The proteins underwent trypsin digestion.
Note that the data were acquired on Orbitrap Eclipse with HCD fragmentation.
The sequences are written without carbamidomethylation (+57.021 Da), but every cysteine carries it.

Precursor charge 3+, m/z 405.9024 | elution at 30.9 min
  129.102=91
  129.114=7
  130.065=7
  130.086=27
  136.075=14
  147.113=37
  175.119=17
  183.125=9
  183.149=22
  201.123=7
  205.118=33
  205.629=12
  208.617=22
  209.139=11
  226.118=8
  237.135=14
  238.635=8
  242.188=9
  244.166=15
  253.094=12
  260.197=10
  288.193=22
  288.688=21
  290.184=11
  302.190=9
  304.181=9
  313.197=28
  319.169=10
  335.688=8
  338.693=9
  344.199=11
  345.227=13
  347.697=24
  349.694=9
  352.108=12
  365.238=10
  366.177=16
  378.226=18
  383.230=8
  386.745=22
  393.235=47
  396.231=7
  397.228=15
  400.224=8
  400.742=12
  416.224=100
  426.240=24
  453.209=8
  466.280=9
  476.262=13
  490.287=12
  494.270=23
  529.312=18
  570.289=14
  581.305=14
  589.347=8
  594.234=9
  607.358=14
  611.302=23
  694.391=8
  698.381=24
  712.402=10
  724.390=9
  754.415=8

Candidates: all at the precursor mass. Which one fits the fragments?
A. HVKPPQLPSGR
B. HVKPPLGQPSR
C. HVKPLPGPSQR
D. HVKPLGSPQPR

Result: A, HVKPPQLPSGR. Totals of matched b and y ions: 11 for A, 5 for B, 5 for C and 6 for D.

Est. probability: 0.99
Ion assignments: 129.114 imm(R), 175.119 y1, 208.617 y4++, 209.139 a2, 237.135 b2, 319.169 y3, 335.688 b6-NH3++, 344.199 b6++, 400.224 p-NH3+++, 400.742 b7++, 416.224 y4, 426.240 y8++, 490.287 y9++, 529.312 y5, 754.415 y7